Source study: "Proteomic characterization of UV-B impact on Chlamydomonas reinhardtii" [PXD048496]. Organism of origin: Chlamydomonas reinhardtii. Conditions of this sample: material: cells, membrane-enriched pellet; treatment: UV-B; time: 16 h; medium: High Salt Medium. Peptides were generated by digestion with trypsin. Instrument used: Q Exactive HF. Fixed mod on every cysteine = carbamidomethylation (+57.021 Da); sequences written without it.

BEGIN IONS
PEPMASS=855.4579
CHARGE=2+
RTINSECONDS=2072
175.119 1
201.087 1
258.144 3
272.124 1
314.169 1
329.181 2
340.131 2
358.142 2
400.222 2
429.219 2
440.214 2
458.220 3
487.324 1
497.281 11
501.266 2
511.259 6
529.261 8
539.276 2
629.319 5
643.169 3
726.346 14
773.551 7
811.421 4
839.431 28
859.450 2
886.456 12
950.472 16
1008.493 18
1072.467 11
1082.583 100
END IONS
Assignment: SGLAEAVPVGGSQAELPK 0.90
Modified residues: none
Molecular formula: C74H124N20O26
Share of listed intensity explained: 50%
From protein: Uncharacterized protein (CHLRE_09g396800v5, A0A2K3DD56)
Residues: 352-369
Precursor neutral mass: 1708.901 Da
Annotation:
y11	1082.583
y9	886.456
b6	529.261
b5	458.220
b3	258.144
a6	501.266
b4	329.181
b5-H2O	440.214
internal-LAE	314.169
internal-AEA	272.124
internal-AE	201.087